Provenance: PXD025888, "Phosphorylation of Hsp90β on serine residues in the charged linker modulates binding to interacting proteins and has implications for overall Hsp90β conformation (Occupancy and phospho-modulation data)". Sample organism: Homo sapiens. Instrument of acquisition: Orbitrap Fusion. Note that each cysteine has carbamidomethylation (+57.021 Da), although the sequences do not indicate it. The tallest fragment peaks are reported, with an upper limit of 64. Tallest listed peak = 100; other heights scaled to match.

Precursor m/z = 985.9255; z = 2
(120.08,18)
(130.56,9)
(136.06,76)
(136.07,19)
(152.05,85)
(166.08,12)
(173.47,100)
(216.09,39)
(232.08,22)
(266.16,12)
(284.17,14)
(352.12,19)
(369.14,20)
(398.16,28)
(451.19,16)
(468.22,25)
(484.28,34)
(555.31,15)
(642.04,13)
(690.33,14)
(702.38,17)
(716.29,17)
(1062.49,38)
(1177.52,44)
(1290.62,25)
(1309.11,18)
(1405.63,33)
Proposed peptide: ANS[+79.9663]GGVDLDSSGEFASIEK[+8.0142]
Match confidence: 99%
Close rivals: -
Bonds covered: 8 of 18
Fragment matches:
- y11, 1177.52
- y10, 1062.49
- y4, 484.28
- y13, 1405.63
- y12, 1290.62
- b6-H3PO4, 468.22
- b5-H3PO4, 369.14
- imm. F, 120.08
- y6, 702.38
- y5, 555.31
- y2, 284.17
- y2-H2O, 266.16